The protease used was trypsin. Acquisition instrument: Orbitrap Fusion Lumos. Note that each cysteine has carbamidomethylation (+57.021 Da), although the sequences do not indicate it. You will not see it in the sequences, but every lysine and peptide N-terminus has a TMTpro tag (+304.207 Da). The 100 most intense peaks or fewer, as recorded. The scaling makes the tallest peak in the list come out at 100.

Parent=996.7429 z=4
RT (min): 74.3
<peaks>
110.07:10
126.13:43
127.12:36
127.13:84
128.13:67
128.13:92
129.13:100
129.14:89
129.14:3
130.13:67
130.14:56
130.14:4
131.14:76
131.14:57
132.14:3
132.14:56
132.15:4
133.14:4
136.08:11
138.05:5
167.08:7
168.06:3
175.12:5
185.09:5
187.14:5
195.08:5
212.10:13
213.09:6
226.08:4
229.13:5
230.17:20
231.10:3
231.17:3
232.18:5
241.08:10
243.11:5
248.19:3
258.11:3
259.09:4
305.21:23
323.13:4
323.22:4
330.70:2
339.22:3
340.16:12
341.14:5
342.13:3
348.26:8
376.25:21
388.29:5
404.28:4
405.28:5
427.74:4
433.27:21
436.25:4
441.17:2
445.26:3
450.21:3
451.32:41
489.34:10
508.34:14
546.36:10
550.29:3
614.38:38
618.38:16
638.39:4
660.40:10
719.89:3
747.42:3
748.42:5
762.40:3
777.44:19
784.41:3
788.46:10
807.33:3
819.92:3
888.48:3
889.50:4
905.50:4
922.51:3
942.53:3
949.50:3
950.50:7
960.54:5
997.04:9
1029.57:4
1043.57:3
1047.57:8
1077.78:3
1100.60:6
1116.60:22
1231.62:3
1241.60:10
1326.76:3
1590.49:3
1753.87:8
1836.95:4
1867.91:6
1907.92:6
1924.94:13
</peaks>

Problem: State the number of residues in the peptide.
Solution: Number of residues: 31.

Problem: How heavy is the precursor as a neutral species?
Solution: (m/z − 1.00728) × 4 = 3982.942 Da.

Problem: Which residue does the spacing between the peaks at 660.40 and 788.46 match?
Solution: Gap 128.06: glutamine (Q), residue mass 128.06.

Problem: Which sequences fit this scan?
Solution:
* QLNQTASAPNHTADNGVGAEEETLDPNQYYK	confident, 99%

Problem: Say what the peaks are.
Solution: y1 at 451.32; y2 at 614.38; y3 at 777.44; y4 at 905.50; y6 at 1116.60; y7 at 1231.62; b1 at 433.27; b2 at 546.36; b3 at 660.40; b4 at 788.46; b5 at 889.50; b6 at 960.54; b7 at 1047.57; b12++ at 784.41; b13++ at 819.92; b14 at 1753.87; b15 at 1867.91; b16 at 1924.94; y4-NH3 at 888.48; y6-NH3++ at 550.29; b6-H2O at 942.53; b7-H2O at 1029.57; b8-H2O at 1100.60; b16-NH3 at 1907.92; a1 at 405.28; internal DP-CO at 185.09; internal PN at 212.10; internal DP at 213.09; internal ET at 231.10; internal EE-H2O at 241.08; internal NQ at 243.11; internal GAE at 258.11; internal EE at 259.09; internal PNQ at 340.16; internal PNHT at 450.21; imm H at 110.07; imm Y at 136.08; intact tag at 305.21; tag reporter at 126.13; tag reporter at 127.12; tag reporter at 127.13; tag reporter at 128.13; tag reporter at 128.13; tag reporter at 129.13; tag reporter at 129.14; tag reporter at 129.14; tag reporter at 130.13; tag reporter at 130.14; tag reporter at 130.14; tag reporter at 131.14; tag reporter at 131.14; tag reporter at 132.14; tag reporter at 132.14; tag reporter at 132.15; tag reporter at 133.14

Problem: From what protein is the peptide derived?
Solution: Lysine--tRNA ligase (Kars1, Q99MN1), residues 46 to 76.